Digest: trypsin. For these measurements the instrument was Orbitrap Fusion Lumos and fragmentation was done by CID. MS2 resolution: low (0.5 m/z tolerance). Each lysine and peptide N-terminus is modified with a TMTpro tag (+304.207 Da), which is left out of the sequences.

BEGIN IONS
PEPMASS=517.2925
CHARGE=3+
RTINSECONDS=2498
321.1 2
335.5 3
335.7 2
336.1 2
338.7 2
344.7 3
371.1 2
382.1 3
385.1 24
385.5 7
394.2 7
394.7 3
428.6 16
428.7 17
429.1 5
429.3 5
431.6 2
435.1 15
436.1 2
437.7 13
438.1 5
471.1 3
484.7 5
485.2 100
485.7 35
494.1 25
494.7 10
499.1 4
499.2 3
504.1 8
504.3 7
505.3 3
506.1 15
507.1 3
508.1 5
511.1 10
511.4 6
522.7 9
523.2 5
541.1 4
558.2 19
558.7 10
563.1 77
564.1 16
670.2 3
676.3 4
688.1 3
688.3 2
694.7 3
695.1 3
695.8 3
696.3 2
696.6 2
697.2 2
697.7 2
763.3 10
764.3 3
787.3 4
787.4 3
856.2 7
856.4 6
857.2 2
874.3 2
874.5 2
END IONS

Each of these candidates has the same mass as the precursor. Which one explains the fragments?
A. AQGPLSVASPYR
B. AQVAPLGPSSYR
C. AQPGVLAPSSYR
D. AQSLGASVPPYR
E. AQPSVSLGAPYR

E, namely AQPSVSLGAPYR.

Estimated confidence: 0.99
Assigned peaks:
ion	m/z
y7^2	382.1
b6-H2O^2	428.7
y8^2	431.6
y3	435.1
y3 M+1	436.1
b6^2	437.7
b7-H2O^2	485.2
b7^2	494.1
b2	504.3
y4	506.1
y4 M+1	507.1
parent-H2O^3	511.1
b8^2	522.7
b9^2	558.2
y5	563.1
y5 M+1	564.1
y6	676.3
y7	763.3
y7 M+1	764.3
b5	787.3
b6-H2O	856.4
b6	874.3